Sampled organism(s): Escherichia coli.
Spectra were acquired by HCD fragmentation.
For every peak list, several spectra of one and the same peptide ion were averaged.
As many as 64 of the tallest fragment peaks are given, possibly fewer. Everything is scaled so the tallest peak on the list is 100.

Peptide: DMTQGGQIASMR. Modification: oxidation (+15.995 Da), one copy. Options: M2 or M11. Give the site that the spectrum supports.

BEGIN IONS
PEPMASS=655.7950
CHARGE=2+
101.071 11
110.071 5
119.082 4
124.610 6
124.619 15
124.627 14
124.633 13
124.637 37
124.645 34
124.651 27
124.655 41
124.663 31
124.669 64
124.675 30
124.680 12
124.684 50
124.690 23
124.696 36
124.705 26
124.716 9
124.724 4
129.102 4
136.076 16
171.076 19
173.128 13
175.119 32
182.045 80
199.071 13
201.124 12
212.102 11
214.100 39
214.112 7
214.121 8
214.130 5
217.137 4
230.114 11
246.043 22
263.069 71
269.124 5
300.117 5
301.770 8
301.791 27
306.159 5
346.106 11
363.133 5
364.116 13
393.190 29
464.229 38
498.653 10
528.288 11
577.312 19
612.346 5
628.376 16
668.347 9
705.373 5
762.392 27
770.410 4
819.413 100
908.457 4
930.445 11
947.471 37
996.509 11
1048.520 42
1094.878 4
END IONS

The location is M2: DM[+15.9949]TQGGQIASMR. The observation of b2 at 263.069, y8 at 819.413 and y10 at 1048.520 is consistent with M2 and inconsistent with M11.

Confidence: confident, 99%
Fragment matches: 101.071 immonium Q, 175.119 y1, 199.071 b2-CH4SO, 263.069 b2, 300.117 b3-CH4SO, 306.159 y2, 346.106 b3-H2O, 364.116 b3, 393.190 y3, 464.229 y4, 577.312 y5, 705.373 y6, 762.392 y7, 819.413 y8, 930.445 y9-NH3, 947.471 y9, 1048.520 y10